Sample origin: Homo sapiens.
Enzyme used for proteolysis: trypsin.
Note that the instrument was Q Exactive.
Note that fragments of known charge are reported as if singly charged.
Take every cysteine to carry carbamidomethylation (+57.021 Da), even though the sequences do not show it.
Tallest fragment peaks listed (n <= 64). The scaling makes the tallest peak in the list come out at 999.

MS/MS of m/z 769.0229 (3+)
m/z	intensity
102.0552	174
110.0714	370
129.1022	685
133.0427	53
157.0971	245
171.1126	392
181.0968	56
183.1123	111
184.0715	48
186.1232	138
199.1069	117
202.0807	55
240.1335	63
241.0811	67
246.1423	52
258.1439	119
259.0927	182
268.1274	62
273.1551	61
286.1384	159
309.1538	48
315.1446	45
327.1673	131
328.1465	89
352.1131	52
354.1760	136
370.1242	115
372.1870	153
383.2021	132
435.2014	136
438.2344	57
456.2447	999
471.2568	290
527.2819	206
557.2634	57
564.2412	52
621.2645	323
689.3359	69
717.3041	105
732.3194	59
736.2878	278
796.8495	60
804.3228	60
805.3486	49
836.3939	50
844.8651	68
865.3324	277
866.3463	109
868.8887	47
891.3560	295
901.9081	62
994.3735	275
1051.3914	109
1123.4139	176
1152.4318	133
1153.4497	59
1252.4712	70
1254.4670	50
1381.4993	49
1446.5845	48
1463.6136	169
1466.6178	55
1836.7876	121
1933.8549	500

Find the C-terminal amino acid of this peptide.
Asparagine, written N.

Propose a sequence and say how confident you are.
1. LGSNPTSGKPTITCSSCSSHIN [99%]

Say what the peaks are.
110.0714	H immonium
133.0427	C(cam) immonium
171.1126	b2
240.1335	b3-H2O
246.1423	y2
258.1439	b3
268.1274	int PTS-H2O
273.1551	int SGK
286.1384	int PTS
354.1760	b4-H2O
372.1870	b4
383.2021	y3
557.2634	y5
717.3041	y6
732.3194	y13(2+)
804.3228	y7
891.3560	y8
1051.3914	y9
1152.4318	y10
1446.5845	y13-NH3
1463.6136	y13
1836.7876	y17
1933.8549	y18

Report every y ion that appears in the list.
y2, y3, y5, y6, y7, y8, y9, y10, y13, y17 and y18.

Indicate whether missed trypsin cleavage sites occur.
Count: 0.

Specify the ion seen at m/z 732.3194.
For m/z 732.3194, the assignment is y13(2+): the last 13 residues (PTITCSSCSSHIN), charge 2+.